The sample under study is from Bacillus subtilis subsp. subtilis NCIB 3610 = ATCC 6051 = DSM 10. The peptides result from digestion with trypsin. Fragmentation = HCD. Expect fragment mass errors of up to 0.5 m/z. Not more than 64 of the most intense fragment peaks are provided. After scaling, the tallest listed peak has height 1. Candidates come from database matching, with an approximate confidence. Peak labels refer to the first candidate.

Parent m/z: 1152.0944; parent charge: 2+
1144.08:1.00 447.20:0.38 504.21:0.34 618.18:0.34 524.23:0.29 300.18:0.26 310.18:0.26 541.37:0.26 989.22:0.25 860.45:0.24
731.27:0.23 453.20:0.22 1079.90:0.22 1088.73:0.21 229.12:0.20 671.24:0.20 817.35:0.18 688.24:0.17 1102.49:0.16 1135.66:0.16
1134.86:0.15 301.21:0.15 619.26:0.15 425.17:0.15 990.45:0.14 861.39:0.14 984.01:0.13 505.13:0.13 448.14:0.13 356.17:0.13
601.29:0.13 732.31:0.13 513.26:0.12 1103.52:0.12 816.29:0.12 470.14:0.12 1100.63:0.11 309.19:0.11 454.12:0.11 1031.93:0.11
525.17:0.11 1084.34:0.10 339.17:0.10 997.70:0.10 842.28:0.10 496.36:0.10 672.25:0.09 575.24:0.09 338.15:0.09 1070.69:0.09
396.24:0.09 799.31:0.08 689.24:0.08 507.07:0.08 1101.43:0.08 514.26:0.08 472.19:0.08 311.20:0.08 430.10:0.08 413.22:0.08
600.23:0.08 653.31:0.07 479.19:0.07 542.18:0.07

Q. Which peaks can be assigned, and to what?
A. 310.18 -> y2 +YK | 447.20 -> y3 +H | 504.21 -> y4 +G | 618.18 -> y5 +N | 731.27 -> y6 +I | 860.45 -> y7 +E | 1102.49 -> y9 +LE | 356.17 -> b3 +KLN | 470.14 -> b4 +N | 541.37 -> b5 +A | 688.24 -> b6 +F | 816.29 -> b7 +Q | 1100.63 -> b10 +NGI | 430.10 -> y3-NH3 | 600.23 -> y5-H2O | 338.15 -> b3-H2O | 339.17 -> b3-NH3 | 453.20 -> b4-NH3 | 524.23 -> b5-NH3 | 671.24 -> b6-NH3 | 799.31 -> b7-NH3 | 513.26 -> a5 | 601.29 -> y5-NH3 or b11++ | 448.14 -> y3 M+1 | 505.13 -> y4 M+1 | 525.17 -> b5-NH3 M+1 | 542.18 -> b5 M+1 | 619.26 -> y5 M+1 | 672.25 -> b6-NH3 M+1 | 689.24 -> b6 M+1 | 732.31 -> y6 M+1 | 861.39 -> y7 M+1 | 1101.43 -> b10 M+1 | 1103.52 -> y9 M+1

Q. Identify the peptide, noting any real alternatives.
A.
#1 KLNNAFQNGITLEEINGHYK [0.99]

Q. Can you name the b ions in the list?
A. b3, b4, b5, b6, b7 and b10.

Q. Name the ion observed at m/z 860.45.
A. m/z 860.45, ion y7, the last 7 residues (EINGHYK), charge 1+.

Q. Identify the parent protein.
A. Uncharacterized protein YqaP (yqaP, P45913), residues 133 to 152.

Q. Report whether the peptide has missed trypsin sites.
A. 1 (after K1).